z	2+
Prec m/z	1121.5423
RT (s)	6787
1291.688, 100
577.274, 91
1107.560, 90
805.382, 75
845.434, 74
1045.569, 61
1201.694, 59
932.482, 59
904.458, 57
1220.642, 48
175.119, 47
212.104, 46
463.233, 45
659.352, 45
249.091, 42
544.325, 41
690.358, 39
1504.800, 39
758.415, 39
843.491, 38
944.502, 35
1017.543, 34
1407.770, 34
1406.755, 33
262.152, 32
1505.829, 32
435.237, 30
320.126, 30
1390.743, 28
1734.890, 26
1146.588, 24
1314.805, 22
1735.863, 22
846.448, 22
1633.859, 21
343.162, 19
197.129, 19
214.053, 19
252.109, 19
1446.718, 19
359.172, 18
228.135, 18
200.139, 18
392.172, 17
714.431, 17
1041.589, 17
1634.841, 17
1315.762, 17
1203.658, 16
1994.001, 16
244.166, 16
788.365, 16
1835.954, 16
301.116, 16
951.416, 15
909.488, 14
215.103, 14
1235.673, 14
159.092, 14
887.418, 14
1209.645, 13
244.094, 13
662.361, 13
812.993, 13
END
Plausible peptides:
#1 TM(ox)ASTTENVAIYVWDQLQR	confident
Modifications: oxidation on M2; Chemical formula: C97H152N26O33S; Error: -1.6 ppm; Matched intensity: 37%; Bonds covered: 15 of 18; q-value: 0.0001; Observed mass: 2241.070 Da; Residues whose order the peaks leave open: T1-M2, Q16-Q18
Fragment annotation:
- 159.092: imm. W
- 175.119: y1
- 249.091: b2
- 320.126: b3
- 343.162: b4-CH4SO
- 544.325: y4
- 659.352: y5
- 845.434: y6
- 887.418: b9-CH4SO
- 944.502: y7
- 951.416: b9
- 1107.560: y8
- 1220.642: y9
- 1291.688: y10
- 1390.743: y11
- 1504.800: y12
- 1633.859: y13
- 1734.890: y14
- 1835.954: y15
- 1994.001: y17

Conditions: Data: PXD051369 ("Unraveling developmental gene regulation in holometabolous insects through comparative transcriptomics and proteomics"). Sample species: Bombyx mori. The sample: material: whole animal; time: egg, freshly laid (white); stage: egg. The peptides result from digestion with trypsin. The instrument was Orbitrap Exploris 480, and the fragmentation method was HCD.